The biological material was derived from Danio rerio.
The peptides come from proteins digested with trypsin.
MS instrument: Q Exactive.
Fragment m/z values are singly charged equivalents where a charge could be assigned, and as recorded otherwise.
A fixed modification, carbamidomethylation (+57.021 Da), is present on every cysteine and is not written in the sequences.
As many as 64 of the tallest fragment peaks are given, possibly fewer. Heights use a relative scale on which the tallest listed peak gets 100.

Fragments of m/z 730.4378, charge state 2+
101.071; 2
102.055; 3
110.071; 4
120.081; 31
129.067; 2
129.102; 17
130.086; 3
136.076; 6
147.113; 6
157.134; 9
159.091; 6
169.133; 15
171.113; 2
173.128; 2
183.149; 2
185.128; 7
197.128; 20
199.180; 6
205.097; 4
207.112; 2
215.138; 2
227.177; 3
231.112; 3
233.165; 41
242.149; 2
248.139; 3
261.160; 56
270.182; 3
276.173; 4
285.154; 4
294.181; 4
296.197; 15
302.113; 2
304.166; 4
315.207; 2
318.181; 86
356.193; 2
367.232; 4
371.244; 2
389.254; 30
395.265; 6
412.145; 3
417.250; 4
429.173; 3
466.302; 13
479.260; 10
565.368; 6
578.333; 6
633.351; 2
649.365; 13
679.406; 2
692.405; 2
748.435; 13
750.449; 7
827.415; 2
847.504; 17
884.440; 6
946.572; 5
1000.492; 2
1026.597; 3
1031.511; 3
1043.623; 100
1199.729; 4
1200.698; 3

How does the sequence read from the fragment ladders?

The precursor ion at m/z 730.4378 carries charge 2+, so its neutral mass is 1458.861 Da.

y series, read from the C-terminus, starting from water plus a proton (19.018):
y1 147.113: +128.095 = K
y2 294.181: +147.068 = F
y4 479.260: +185.079 = possibly A + N, or G + Q
y5 578.333: +99.073 = V
y6 649.365: +71.032 = A
y7 748.435: +99.070 = V
y8 847.504: +99.069 = V
y9 946.572: +99.068 = V
y10 1043.623: +97.051 = P
Gap between the last y ion and the whole peptide (MH+): 416.25 = a stretch of undetermined residues

Take a proton (1.007) as the start and read the b series from the N-terminus:
b2 261.160: +260.153 = possibly F + L/I
b3 318.181: +57.021 = G
b4 417.250: +99.069 = V

These singly charged ions give only part of the sequence: <gap 260.153>GVPVVVAV<gap 185.079>FK.

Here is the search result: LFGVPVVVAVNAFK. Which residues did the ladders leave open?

LF accounts for the 260.153 gap (calc. 260.152).
NA accounts for the 185.079 gap (calc. 185.080).
Total: 1458.860 Da calculated, 1458.861 Da from the precursor.

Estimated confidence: 99%
Fragment matches: 147.113 (y1); 294.181 (y2); 479.260 (y4); 578.333 (y5); 649.365 (y6); 748.435 (y7); 847.504 (y8); 946.572 (y9); 1043.623 (y10); 261.160 (b2); 318.181 (b3); 417.250 (b4); 129.102 (y1-H2O); 130.086 (y1-NH3); 276.173 (y2-H2O); 1026.597 (y10-NH3); 233.165 (a2); 389.254 (a4); 169.133 (int. VP-CO); 171.113 (int. VA); 197.128 (int. VP); 205.097 (int. FG); 270.182 (int. VVA); 285.154 (int. AVN); 296.197 (int. VPV); 304.166 (int. FGV); 356.193 (int. AVNA); 395.265 (int. VPVV); 466.302 (int. PVVVA); 565.368 (int. PVVVAV); 120.081 (immonium F)